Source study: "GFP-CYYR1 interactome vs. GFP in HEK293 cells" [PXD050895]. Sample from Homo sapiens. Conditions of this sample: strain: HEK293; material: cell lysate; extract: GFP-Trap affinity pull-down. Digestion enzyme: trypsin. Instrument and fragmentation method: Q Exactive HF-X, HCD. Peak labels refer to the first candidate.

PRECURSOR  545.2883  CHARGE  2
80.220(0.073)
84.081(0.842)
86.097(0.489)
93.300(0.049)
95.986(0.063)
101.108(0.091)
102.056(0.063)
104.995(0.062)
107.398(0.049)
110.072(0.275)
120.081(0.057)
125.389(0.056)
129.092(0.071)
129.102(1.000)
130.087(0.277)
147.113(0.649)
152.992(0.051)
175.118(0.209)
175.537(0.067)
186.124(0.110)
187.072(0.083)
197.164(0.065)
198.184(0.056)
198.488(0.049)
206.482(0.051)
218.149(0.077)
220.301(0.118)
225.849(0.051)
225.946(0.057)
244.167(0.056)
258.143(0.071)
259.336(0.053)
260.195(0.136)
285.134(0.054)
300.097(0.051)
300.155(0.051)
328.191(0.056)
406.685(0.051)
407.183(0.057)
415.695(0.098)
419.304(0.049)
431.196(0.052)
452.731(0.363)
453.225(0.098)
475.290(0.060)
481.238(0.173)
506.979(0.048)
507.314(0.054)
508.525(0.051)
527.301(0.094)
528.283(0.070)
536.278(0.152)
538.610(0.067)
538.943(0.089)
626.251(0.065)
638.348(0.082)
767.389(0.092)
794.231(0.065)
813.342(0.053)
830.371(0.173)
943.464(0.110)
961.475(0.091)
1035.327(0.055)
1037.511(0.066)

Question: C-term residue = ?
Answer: It is lysine (K).

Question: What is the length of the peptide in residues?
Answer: A total of 9 residues.

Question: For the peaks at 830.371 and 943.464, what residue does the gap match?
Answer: Taking the difference yields 113.093, in agreement with leucine or isoleucine (L/I), residue mass 113.084.

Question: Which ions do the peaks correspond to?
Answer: y1 +K (147.113), y2 +I (260.195), y4 +TN (475.290), y5 +Y (638.348), y6 +E (767.389), y7++ +H (452.731), y8 +G (961.475), y8++ (481.238), b2 +KG (186.124), b7 (830.371), b7++ (415.695), b8 +I (943.464), y1-H2O (129.102), y1-NH3 (130.087), b7-NH3 (813.342), b7-H2O++ (406.685), b7-NH3++ (407.183), a1 (101.108), parent-H2O++ (536.278), imm(K-NH3) (84.081), imm(L/I) (86.097), imm(E) (102.056), imm(H) (110.072)

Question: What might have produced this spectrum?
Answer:
* KGHEYTNIK, very strong, 99%

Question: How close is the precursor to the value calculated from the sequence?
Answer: By calculation the m/z is 545.2880, which means an error of +0.5 ppm.